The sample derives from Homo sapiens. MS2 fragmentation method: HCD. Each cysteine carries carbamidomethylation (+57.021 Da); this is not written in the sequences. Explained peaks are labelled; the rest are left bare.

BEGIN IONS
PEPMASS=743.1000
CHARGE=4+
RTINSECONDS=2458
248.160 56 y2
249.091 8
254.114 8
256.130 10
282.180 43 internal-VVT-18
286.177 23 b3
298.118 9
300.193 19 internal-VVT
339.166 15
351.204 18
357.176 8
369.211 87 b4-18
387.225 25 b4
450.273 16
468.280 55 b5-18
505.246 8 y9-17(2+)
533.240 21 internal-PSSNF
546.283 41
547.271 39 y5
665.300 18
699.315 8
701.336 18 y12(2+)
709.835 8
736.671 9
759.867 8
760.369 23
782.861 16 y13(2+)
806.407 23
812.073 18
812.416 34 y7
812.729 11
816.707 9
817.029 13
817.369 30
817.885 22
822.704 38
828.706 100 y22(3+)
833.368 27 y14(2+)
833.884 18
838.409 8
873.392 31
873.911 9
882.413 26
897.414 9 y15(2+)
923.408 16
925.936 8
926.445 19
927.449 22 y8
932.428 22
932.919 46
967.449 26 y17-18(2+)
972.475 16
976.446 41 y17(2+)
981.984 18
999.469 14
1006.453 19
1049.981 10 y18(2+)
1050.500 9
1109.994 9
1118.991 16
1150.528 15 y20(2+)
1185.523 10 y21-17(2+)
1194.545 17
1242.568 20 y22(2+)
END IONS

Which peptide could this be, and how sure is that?
  SVVTVPSSNFGTQTYTCNVDHKPSN(+0.98)TK [90%]

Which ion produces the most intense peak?
The identity of the m/z 828.706 peak is y22(3+): the last 22 residues (PSSNFGTQTYTCNVDHKPSNTK), charge 3+.

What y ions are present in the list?
y2, y5, y7, y8, y12, y13, y14, y15, y17, y18, y20 and y22.

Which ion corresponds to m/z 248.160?
For m/z 248.160, the assignment is y2: the last 2 residues (TK), charge 1+.